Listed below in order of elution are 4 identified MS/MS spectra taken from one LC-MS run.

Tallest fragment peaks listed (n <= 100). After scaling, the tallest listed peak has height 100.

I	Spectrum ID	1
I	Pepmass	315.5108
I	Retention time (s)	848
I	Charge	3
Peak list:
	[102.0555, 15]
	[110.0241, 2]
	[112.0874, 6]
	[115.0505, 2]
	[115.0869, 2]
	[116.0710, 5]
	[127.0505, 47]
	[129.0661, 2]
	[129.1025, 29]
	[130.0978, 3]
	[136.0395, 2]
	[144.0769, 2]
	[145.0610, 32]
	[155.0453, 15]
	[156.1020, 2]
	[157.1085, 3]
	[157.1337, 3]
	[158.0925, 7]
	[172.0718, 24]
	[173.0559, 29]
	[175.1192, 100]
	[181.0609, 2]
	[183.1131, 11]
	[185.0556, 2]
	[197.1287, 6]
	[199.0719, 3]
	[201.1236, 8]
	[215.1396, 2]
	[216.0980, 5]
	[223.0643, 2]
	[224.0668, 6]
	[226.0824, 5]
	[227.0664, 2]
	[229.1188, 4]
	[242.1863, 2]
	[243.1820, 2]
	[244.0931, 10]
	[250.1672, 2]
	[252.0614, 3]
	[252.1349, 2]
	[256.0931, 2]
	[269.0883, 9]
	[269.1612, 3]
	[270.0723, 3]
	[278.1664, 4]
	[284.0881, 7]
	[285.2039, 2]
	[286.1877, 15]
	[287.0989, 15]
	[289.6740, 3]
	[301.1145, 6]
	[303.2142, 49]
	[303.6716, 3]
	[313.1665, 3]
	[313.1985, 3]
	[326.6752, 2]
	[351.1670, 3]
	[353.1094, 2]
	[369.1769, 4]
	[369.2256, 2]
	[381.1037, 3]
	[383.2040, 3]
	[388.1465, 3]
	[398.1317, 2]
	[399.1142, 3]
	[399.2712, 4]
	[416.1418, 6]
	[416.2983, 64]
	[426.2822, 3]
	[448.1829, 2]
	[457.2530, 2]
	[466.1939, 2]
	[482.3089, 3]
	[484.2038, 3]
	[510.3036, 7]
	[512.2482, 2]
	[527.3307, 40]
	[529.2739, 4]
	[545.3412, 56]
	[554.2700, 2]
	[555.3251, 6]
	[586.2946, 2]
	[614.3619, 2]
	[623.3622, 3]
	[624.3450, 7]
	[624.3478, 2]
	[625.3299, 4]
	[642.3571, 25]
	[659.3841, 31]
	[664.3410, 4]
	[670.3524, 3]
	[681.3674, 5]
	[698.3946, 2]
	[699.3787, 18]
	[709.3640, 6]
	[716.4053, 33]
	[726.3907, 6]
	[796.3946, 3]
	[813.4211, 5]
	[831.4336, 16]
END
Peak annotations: 102.0555 imm. E, 112.0874 imm. R-NH3, 144.0769 int(GN-CO), 145.0610 int(DG-CO), 157.1085 y1-H2O, 158.0925 y1-NH3, 172.0718 int(GN), 173.0559 int(DG), 175.1192 y1, 201.1236 a2, 216.0980 int(NE-CO), 226.0824 int(NE-H2O), 229.1188 b2, 242.1863 int(IK), 244.0931 int(NE), 285.2039 y2-H2O, 286.1877 y2-NH3, 287.0989 int(DGN), 301.1145 int(GNE), 303.2142 y2, 399.2712 y3-NH3, 416.1418 int(DGNE), 416.2983 y3, 527.3307 y4-H2O, 545.3412 y4, 642.3571 y5-NH3, 659.3841 y5, 698.3946 y6-H2O, 699.3787 y6-NH3, 716.4053 y6, 813.4211 y7-H2O, 831.4336 y7
Interpretation: LDGNEIKR (confident)

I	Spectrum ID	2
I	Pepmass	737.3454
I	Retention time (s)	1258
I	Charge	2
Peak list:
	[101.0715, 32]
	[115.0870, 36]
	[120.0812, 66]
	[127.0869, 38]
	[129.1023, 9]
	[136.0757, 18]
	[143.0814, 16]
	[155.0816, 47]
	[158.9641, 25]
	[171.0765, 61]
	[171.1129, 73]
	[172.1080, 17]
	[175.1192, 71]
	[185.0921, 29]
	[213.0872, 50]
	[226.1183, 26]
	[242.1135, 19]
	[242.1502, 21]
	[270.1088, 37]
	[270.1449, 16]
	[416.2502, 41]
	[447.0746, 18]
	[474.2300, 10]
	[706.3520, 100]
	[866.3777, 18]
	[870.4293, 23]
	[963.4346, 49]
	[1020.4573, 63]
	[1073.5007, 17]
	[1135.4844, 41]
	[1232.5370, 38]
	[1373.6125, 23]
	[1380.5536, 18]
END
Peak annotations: 120.0812 imm. F, 127.0869 int(GP-CO), 155.0816 int(GP), 171.1129 b2, 175.1192 y1, 185.0921 int(PD-CO), 213.0872 int(PD), 226.1183 int(GAP), 242.1502 b3, 270.1088 int(PDG), 706.3520 y6, 866.3777 y7, 963.4346 y8, 1020.4573 y9, 1135.4844 y10, 1232.5370 y11
Interpretation: LGAPDGPC[Carbamidomethyl]PTGFER (confident)

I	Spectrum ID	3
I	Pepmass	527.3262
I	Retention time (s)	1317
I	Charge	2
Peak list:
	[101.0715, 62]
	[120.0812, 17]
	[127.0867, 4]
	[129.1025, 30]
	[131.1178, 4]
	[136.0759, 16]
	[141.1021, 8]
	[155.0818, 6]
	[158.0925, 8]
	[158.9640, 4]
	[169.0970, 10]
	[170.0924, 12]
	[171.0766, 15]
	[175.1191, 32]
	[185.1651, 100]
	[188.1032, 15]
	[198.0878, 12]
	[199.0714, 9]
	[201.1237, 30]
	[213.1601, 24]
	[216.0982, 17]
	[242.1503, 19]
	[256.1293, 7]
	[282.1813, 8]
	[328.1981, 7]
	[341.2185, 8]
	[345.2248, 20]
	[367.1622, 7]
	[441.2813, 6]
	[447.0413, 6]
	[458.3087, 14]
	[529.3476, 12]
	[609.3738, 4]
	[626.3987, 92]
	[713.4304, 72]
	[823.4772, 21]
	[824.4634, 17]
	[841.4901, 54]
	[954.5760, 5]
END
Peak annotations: 101.0715 imm. Q, 141.1021 int(PA-CO), 158.0925 y1-NH3, 169.0970 int(PA), 175.1191 y1, 185.1651 a2, 188.1032 int(QS-CO), 198.0878 int(QS-H2O), 213.1601 b2, 216.0982 int(QS), 242.1503 int(LQ), 256.1293 int(SPA), 282.1813 int(PAL), 328.1981 y3-NH3, 341.2185 b3, 345.2248 y3, 441.2813 y4-NH3, 458.3087 y4, 529.3476 y5, 609.3738 y6-NH3, 626.3987 y6, 713.4304 y7, 823.4772 y8-H2O, 824.4634 y8-NH3, 841.4901 y8, 954.5760 y9
Interpretation: VLQSPALGLR (confident)

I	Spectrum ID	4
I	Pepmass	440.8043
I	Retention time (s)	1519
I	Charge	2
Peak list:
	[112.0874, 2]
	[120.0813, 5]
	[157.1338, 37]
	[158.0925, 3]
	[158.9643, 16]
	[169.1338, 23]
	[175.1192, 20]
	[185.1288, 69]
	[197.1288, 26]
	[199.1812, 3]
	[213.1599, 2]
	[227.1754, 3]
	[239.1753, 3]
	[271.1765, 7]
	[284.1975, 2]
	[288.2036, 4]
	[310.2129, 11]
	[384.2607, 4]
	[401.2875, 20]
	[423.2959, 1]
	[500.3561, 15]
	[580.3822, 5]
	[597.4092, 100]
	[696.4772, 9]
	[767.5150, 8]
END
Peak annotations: 112.0874 imm. R-NH3, 157.1338 a2, 158.0925 y1-NH3, 169.1338 int(VP-CO), 175.1192 y1, 185.1288 b2, 197.1288 int(VP), 199.1812 int(IL-CO), 213.1599 int(VI), 227.1754 int(IL), 271.1765 y2-NH3, 284.1975 b3, 288.2036 y2, 310.2129 int(PVI), 384.2607 y7^2+, 401.2875 y3, 423.2959 int(PVIL), 500.3561 y4, 580.3822 y5-NH3, 597.4092 y5, 696.4772 y6, 767.5150 y7
Interpretation: LAVPVILR (confident)

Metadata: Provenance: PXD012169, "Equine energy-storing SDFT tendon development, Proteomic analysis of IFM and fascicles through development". The sample originates from Equus caballus. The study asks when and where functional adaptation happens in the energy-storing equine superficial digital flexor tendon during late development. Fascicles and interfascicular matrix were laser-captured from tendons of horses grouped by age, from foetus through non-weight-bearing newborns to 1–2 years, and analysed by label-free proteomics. Sample conditions: material: superficial digital flexor tendon interfascicular matrix; time: foetus (6-9 months gestation). For digestion, trypsin was used. Measured on Q Exactive.